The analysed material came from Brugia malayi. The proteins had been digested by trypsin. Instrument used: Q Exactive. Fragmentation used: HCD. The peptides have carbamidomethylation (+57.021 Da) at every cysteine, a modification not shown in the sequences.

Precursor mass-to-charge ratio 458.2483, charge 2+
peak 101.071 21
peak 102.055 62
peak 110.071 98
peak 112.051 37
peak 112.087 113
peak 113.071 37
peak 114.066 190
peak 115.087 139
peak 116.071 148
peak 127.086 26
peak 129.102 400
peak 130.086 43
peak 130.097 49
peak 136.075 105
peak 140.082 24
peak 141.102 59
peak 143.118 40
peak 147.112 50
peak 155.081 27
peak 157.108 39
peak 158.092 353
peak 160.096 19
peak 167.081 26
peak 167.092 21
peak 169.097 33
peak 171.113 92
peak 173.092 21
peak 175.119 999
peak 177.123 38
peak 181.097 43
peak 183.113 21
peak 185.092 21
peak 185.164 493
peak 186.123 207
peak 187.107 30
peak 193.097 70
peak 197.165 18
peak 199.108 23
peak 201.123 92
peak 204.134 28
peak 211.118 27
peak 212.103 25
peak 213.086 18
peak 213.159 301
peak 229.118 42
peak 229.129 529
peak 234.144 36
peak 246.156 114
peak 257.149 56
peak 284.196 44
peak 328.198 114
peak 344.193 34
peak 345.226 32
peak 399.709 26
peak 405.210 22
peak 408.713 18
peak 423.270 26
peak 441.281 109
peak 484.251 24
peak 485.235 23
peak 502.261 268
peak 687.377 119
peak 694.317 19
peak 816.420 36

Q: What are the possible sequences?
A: VEGKPTER
Confidence in the match: very likely

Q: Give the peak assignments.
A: 175.119 (y1) | 405.210 (y3) | 502.261 (y4) | 687.377 (y6) | 344.193 (y6 2+) | 816.420 (y7) | 408.713 (y7 2+) | 229.118 (b2) | 157.108 (y1-H2O) | 158.092 (y1-NH3) | 484.251 (y4-H2O) | 485.235 (y4-NH3) | 399.709 (y7-H2O 2+) | 199.108 (b4-NH3 2+) | 201.123 (a2) | 102.055 (imm. E) | 112.087 (imm. R-NH3)

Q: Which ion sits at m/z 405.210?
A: That's y3 at m/z 405.210, in other words the last 3 residues (TER), charge 1+.

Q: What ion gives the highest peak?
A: The peak at m/z 175.119 comes from y1, that is, the last residue (R), charge 1+.

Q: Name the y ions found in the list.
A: y1, y3, y4, y6 and y7.

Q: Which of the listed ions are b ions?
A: b2.